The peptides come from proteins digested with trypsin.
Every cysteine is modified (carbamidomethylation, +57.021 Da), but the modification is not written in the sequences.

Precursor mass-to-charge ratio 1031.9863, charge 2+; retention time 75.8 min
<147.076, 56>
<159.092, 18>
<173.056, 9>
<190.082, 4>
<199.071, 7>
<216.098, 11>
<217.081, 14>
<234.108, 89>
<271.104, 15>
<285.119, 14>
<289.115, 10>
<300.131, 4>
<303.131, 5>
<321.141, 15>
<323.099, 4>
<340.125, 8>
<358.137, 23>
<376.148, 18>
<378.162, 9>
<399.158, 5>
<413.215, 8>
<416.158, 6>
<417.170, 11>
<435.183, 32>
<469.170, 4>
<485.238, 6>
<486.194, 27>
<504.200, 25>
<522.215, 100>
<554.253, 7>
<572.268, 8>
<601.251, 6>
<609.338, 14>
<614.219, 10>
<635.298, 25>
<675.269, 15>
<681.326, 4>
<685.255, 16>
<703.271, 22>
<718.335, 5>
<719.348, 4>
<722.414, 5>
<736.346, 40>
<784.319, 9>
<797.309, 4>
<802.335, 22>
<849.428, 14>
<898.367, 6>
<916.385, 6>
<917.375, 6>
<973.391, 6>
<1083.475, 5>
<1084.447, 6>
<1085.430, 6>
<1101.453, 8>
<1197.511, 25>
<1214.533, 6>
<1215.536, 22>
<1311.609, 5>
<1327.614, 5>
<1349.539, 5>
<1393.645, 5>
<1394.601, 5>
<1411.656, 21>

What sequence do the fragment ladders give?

A precursor at m/z 1031.9863 with charge 2+ means a neutral mass of 2061.958 Da.

y fragments, read from the C-terminus, starting with one water and one proton (19.018):
y1 147.076: +128.058 = Q
y2 234.108: +87.032 = S
y3 321.141: +87.033 = S
y4 378.162: +57.021 = G
y5 435.183: +57.021 = G
y6 522.215: +87.032 = S
y7 635.298: +113.083 = L/I
y8 736.346: +101.048 = T
y9 849.428: +113.082 = L/I
Gap from the last y ion to MH+: 1213.54 = an unassigned stretch

From the N-terminus, the b series, with one proton (1.007) as its origin:
b ion 703.271: +702.264 = an unassigned stretch
b ion 802.335: +99.064 = V
b ion 916.385: +114.050 = N
b ion 973.391: +57.006 = G
b ion 1101.453: +128.062 = Q
b ion 1214.533: +113.080 = L/I
b ion 1327.614: +113.081 = L/I

Partial sequence: [702.264]VNGQLLTLSGGSSQ. L = Leu or Ile.

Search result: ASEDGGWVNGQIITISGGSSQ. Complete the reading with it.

ASEDGGW weighs 702.261, for the gap of 702.264.
Whole peptide: calculated 2061.960 Da, measured 2061.958.

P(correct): 99%
Fragment matches:
147.076	y1
159.092	W immonium
173.056	DG internal
216.098	y2-H2O
217.081	y2-NH3
234.108	y2
289.115	SGGS internal
300.131	NGQ internal
303.131	y3-H2O
321.141	y3
378.162	y4
413.215	NGQI internal
416.158	DGGW internal
417.170	y5-H2O
435.183	y5
504.200	y6-H2O
522.215	y6
635.298	y7
675.269	a7
685.255	b7-H2O
703.271	b7
718.335	y8-H2O
736.346	y8
784.319	b8-H2O
802.335	b8
849.428	y9
898.367	b9-H2O
916.385	b9
973.391	b10
1101.453	b11
1197.511	b12-NH3
1214.533	b12
1327.614	b13
1411.656	b14-NH3